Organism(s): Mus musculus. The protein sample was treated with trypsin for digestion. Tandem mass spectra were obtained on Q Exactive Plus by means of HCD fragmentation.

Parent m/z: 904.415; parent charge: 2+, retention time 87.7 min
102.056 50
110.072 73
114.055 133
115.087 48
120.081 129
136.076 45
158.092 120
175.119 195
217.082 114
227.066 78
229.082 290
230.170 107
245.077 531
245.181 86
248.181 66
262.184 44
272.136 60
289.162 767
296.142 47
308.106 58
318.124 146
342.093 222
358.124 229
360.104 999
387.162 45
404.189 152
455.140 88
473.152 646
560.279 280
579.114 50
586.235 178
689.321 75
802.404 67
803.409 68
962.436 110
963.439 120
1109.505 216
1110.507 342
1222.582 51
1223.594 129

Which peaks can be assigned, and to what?
y1 175.12
y3 289.16
y4 404.19
y6 560.28
y7 689.32
y8 802.40
y9 962.44
y10 1109.51
y11 1222.58
b1 114.06
b2 229.08
b3 358.12
b4 473.15
b5 586.24
y1-NH3 158.09
y3-NH3 272.14
y4-NH3 387.16
b4-H2O 455.14
int(DE-CO) 217.08
int(DE-H2O) 227.07
int(DE) 245.08
int(FC(+57.02)) 308.11
int(DED-H2O) 342.09
int(DED) 360.10
imm(E) 102.06
imm(F) 120.08
y8 isotope 803.41
y9 isotope 963.44

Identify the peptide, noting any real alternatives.
(+42.01)-ADEDLIFC(+57.02)LEGVDGGR
Confidence: high, 90%

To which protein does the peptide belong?
Eukaryotic elongation factor 2 kinase (Eef2k, O08796), residues 2 to 17.

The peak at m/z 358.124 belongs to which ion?
It is b3 at m/z 358.124: the first 3 residues (ADE), charge 1+.